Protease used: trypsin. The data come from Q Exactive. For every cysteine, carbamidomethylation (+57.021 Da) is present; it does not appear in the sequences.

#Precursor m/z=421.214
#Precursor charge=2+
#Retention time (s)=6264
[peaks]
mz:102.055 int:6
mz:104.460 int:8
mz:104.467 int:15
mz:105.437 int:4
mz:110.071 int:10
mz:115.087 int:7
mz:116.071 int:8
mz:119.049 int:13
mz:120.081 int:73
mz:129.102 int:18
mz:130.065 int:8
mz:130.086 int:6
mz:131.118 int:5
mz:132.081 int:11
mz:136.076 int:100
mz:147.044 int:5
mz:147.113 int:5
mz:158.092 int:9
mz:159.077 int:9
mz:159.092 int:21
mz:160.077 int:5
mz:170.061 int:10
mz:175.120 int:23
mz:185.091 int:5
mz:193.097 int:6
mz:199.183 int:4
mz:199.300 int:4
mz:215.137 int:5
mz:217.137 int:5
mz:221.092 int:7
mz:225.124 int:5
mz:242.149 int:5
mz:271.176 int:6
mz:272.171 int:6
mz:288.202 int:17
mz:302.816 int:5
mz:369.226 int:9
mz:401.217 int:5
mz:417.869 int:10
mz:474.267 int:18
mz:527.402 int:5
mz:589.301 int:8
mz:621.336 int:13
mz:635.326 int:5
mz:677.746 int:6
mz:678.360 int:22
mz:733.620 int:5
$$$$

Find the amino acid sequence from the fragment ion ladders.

The uncharged mass of the precursor at m/z 421.214 (2+) is 840.413 Da.

y series, read from the C-terminus, beginning at water plus a proton (19.018):
y1 175.120: +156.102 = R
y2 288.202: +113.082 = L/I
y ion 474.267: +186.065 = a gap consistent with W, or A + D, or E + G
y ion 621.336: +147.069 = F
y ion 678.360: +57.024 = G
Taking the last y ion from MH+ leaves 163.06 = Y

So far the sequence reads YGF[gap 186.065]LR, with masses in place of the unread parts. I and L are not distinguished.

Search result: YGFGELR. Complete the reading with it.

Gap 186.065 -> GE (186.064)
Whole peptide: calculated 840.413 Da, measured 840.413.

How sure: 0.98
Fragment annotation:
Y immonium: 136.076
F immonium: 120.081
y1: 175.120
y6: 678.360
y4: 474.267
y2: 288.202
y5: 621.336
y1-NH3: 158.092
b2: 221.092
y2-NH3: 271.176
a2: 193.097
E immonium: 102.055